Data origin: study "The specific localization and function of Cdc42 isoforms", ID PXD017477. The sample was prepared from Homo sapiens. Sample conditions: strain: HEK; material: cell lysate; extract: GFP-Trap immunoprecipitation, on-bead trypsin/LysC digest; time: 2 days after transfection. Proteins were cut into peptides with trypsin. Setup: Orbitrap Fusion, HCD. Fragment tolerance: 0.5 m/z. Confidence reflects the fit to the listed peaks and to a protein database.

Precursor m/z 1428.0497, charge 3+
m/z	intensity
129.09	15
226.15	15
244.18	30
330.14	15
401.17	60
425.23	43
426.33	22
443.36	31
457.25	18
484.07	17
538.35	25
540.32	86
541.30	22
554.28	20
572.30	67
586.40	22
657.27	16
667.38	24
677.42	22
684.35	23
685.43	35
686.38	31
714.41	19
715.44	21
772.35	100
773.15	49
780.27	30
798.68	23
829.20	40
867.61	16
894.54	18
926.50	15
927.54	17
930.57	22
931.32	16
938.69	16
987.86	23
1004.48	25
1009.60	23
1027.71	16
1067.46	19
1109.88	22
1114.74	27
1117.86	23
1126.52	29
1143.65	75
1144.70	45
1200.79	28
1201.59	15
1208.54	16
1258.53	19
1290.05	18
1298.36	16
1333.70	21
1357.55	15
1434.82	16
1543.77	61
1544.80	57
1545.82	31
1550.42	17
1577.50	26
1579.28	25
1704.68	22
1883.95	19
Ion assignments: y_1-H2O (129.09); y_2-H2O (226.15); y_2 (244.18); y_4-H2O or b_4-H2O (425.23); y_4 (443.36); b_5-H2O (538.35); y_5 (540.32); y_5 M+1 (541.30); y_11^2 (572.30); b_6-H2O (667.38); y_6 (677.42); b_6 (685.43); y_7-H2O or y_15^2 (772.35); b_7 (798.68); y_16^2 (829.20); y_17^2 (894.54); b_8 (926.50); y_18^2 (987.86); b_9-H2O (1009.60); b_9 (1027.71); b_10 (1126.52); y_11 (1143.65); y_11 M+1 (1144.70); y_12 (1258.53); y_26^2 (1357.55); y_15 (1543.77); y_15 M+1 (1544.80); y_29^2 (1550.42)
Candidates:
1) LDLTLEIQTVGEQENGDEAPGVWMIPTSDPAANLHPAKPK [90%]
Molecular formula: C188H297N49O63S | Precursor mass error: +0.2 ppm | Backbone bonds with an ion: 17 of 39 | Protein: DNA-dependent protein kinase catalytic subunit (PRKDC, P78527) | Residues: 579-618 | Protein's organism: Homo sapiens | Order not fixed by the main ion series: L1-E6, E12-E14, N15-V22, P26-S28, P30-L34, A37-K38, P39-K40